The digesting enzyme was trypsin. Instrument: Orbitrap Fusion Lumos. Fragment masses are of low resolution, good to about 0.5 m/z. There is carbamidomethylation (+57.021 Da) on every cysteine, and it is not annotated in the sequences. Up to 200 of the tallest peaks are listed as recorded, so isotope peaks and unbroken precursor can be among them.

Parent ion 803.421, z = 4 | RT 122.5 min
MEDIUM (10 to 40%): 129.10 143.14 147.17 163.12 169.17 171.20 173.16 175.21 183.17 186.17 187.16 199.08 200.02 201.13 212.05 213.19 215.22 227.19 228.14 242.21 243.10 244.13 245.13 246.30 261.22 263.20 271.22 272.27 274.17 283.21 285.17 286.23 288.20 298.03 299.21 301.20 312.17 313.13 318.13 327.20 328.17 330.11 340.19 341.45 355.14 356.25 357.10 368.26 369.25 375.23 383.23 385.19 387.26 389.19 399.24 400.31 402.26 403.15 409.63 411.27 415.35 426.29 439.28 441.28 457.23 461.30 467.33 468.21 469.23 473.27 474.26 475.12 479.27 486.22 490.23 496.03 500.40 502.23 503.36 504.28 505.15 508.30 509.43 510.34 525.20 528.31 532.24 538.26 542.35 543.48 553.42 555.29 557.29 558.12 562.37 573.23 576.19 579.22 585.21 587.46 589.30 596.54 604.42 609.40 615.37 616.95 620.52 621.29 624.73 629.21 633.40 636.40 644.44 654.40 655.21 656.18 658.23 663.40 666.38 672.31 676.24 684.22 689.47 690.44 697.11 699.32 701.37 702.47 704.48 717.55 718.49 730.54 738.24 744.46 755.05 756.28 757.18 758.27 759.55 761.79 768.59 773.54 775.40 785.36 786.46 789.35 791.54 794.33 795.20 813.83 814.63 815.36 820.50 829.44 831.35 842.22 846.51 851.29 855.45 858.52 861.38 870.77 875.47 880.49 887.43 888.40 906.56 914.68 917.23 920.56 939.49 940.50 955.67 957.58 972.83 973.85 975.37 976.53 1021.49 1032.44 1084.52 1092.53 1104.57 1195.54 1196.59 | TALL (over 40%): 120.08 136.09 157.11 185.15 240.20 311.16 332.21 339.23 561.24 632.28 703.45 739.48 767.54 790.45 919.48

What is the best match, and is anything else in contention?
{"ALTTDSLSSVFSGLVGAAPAAVYIESAAGTAAGGK": 0.99}

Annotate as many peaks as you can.
561.24 → y_7
632.28 → y_8
767.54 → y_17(2+)
120.08 → F immonium
919.48 → y_11
790.45 → y_10
157.11 → a_2
703.45 → y_9
136.09 → Y immonium
185.15 → b_2
332.21 → y_4
261.22 → y_3
403.15 → y_5
1032.44 → y_12
504.28 → y_6
791.54 → y_10+i
502.23 → b_5
920.56 → y_11+i
1195.54 → y_13
704.48 → y_9+i
1196.59 → y_13+i
589.30 → b_6
286.23 → b_3
562.37 → y_7+i
633.40 → y_8+i
369.25 → b_4-H2O
789.35 → b_8
147.17 → y_1
505.15 → y_6+i
1104.57 → b_11-H2O
387.26 → b_4

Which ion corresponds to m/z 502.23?
You are looking at b_5 at m/z 502.23, which corresponds to the first 5 residues (ALTTD), charge 1+.

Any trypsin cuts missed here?
The peptide contains none.